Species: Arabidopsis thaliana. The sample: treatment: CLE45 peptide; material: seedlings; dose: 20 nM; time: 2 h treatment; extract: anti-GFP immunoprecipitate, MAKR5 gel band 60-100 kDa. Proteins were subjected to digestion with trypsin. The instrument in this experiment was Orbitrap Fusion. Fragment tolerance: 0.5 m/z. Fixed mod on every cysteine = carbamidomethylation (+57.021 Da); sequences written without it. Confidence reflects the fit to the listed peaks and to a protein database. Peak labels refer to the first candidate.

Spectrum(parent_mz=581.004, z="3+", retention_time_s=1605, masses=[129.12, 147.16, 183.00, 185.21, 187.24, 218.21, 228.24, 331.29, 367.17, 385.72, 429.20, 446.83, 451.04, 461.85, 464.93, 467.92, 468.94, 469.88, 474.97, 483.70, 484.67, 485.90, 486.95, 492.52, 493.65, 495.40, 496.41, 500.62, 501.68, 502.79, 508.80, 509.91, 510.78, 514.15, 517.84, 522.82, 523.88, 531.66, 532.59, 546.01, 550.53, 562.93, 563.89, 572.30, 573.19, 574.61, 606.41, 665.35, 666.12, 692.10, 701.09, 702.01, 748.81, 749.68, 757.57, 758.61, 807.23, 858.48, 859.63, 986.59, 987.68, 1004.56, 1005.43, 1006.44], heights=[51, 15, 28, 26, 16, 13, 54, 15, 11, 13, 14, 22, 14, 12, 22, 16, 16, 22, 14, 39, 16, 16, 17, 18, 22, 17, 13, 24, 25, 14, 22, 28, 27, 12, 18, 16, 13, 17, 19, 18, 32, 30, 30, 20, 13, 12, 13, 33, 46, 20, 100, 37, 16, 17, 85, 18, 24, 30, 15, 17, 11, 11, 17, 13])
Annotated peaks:
- 147.16: y1 +K
- 218.21: y2 +A
- 331.29: y3 +L
- 858.48: y8
- 986.59: y9 +K
- 550.53: y10^2+ +L
- 665.35: y12^2+ +TE
- 701.09: y13^2+ +A
- 467.92: y13^3+
- 757.57: y14^2+ +L
- 807.23: y15^2+ +V
- 129.12: b2 +GA
- 228.24: b3 +V
- 495.40: b6-18
- 859.63: y8 iso1
- 987.68: y9 iso1
Assignment: GAVLATELKNNGNKLAK (99%)
Calculated monoisotopic mass: 1739.9894 Da
Intensity explained: 36%
Backbone bonds with an ion: 10 of 16
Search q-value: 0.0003
Measured neutral mass: 1739.990 Da